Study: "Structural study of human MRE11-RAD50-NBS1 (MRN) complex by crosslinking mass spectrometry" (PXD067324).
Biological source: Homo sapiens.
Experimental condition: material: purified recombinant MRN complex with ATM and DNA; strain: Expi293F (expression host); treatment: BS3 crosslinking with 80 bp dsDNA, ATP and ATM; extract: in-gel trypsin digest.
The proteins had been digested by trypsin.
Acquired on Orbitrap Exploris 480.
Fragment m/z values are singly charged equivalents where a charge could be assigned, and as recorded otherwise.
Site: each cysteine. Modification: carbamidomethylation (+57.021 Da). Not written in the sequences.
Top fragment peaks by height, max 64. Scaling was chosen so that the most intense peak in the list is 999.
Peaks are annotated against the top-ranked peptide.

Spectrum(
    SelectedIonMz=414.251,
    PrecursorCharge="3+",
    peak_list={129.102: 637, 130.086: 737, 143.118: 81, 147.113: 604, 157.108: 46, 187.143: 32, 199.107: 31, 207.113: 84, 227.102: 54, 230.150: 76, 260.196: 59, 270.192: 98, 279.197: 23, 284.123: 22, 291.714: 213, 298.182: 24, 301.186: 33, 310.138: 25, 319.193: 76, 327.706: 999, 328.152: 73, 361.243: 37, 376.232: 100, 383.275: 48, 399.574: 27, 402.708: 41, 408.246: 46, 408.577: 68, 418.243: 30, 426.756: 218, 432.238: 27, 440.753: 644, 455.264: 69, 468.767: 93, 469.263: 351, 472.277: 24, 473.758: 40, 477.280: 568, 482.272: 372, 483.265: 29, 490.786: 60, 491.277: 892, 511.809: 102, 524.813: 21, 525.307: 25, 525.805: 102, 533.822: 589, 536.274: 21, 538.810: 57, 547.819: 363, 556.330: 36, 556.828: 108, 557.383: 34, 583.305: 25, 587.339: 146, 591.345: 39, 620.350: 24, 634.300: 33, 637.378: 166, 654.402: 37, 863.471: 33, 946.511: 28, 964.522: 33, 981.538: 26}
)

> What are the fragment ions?
147.11 = y1+ | 260.20 = y2+ | 361.24 = y3+ | 587.34 = y5+ | 270.19 = b2+ | 383.28 = b3+ | 654.40 = b5+ | 327.71 = b5++ | 376.23 = b6++ | 440.75 = b7++ | 981.54 = b8+ | 491.28 = b8++ | 547.82 = b9++ | 129.10 = y1-H2O+ | 130.09 = y1-NH3+ | 472.28 = y4-H2O+ | 637.38 = b5-NH3+ | 319.19 = b5-NH3++ | 863.47 = b7-NH3+ | 432.24 = b7-NH3++ | 964.52 = b8-NH3+ | 482.27 = b8-H2O++ | 538.81 = b9-H2O++ | 408.25 = p-H2O+++ | 408.58 = p-NH3+++ | 199.11 = int. PE-CO | 227.10 = int. PE | 310.14 = int. PET-H2O | 328.15 = int. PET

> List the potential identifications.
* RLIRDPETIK, probability 0.99

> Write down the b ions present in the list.
b2, b3, b5, b6, b7, b8 and b9.

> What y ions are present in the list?
y1, y2, y3 and y5.